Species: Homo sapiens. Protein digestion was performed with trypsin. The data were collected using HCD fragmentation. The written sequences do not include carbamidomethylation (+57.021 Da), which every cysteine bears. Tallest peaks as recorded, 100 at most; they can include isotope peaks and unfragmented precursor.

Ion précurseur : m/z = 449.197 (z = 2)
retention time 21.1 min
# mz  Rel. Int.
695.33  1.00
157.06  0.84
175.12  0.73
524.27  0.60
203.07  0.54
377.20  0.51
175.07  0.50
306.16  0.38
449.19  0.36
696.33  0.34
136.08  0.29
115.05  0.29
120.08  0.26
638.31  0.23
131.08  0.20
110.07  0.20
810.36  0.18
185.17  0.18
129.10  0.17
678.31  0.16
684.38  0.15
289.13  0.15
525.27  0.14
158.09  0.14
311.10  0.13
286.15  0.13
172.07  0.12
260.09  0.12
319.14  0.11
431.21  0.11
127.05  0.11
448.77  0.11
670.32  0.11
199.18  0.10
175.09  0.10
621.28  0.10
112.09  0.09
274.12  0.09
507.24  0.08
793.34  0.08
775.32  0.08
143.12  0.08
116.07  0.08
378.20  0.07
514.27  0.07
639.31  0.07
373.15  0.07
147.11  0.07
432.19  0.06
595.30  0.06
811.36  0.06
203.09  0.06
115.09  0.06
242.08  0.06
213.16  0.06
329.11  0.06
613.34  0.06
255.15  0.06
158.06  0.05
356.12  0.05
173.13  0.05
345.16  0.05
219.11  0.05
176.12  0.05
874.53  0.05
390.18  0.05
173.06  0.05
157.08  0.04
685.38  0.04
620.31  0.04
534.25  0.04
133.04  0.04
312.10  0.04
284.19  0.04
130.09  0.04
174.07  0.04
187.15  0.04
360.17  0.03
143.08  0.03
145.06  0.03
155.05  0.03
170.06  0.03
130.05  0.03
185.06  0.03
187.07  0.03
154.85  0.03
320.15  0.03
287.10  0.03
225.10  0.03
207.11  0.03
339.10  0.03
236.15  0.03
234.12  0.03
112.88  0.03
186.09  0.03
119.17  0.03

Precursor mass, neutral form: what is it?
896.379 Da, found by subtracting 1.00728 from the m/z and multiplying the difference by 2.

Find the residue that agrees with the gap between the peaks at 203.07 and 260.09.
The difference is 57.02, which corresponds to glycine (G), residue mass 57.02.

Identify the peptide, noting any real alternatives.
SDGNFAMR
Match confidence: confident
Not ruled out: none found

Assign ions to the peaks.
695.33,y6
175.12,y1
524.27,y4
203.07,b2
377.20,y3
175.07,a2
306.16,y2
696.33,y6 iso1
120.08,imm. F
638.31,y5
810.36,y7
678.31,y6-NH3
289.13,y2-NH3
525.27,y4 iso1
158.09,y1-NH3
172.07,internal GN
260.09,b3
319.14,internal GNF
175.09,internal AM-CO
621.28,y5-NH3
112.09,imm. R-NH3
378.20,y3 iso1
639.31,y5 iso1
811.36,y7 iso1
203.09,internal AM
242.08,b3-H2O
356.12,b4-H2O
219.11,internal FA
176.12,y1 iso1
390.18,internal GNFA
173.06,internal DG
360.17,y3-NH3
145.06,internal DG-CO
185.06,b2-H2O
287.10,internal DGN

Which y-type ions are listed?
y1, y2, y3, y4, y5, y6 and y7.

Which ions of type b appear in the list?
b2 and b3.

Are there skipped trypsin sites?
No, none.

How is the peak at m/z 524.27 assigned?
What appears at m/z 524.27 is y4, namely the last 4 residues (FAMR), charge 1+.